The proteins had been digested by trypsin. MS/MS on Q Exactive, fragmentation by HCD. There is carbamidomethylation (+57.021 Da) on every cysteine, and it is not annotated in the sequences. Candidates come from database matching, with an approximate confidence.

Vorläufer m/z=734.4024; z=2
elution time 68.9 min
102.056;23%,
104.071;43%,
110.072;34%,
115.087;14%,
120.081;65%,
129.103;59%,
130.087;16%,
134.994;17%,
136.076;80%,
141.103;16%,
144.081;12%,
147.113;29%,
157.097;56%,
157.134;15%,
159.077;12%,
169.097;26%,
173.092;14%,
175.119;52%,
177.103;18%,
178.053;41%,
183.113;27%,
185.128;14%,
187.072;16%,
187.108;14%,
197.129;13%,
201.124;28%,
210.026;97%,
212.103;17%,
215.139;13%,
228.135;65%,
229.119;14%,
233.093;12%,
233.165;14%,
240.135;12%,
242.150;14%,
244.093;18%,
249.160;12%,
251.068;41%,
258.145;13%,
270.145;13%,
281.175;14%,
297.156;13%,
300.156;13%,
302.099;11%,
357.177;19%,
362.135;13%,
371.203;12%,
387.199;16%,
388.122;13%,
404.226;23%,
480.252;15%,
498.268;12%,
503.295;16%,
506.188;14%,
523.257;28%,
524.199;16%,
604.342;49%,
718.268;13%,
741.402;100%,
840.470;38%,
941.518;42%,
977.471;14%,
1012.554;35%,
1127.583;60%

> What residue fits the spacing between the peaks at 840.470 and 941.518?
The residue mass of threonine (T) is 101.048, which matches the gap of 101.048.

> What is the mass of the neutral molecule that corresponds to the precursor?
Result 1466.790 Da; calc: (m/z − 1.00728) × 2.

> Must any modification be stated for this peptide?
The answer is no.

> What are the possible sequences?
VGALDATVHTVTAGR, near certain

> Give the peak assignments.
H immonium	110.072
a2+	129.103
b2+	157.097
y1+	175.119
b3+	228.135
internal-GAL	242.150
internal-ALD	300.156
internal-GALD	357.177
y7++	371.203
y4-NH3+	387.199
y4+	404.226
y10-NH3++	498.268
y5+	503.295
y6+	604.342
y7+	741.402
y8+	840.470
y9+	941.518
y10+	1012.554
y11+	1127.583

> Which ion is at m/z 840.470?
That peak, m/z 840.470, is y8+: the last 8 residues (VHTVTAGR), charge 1+.

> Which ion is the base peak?
m/z 741.402 is y7+: the last 7 residues (HTVTAGR), charge 1+.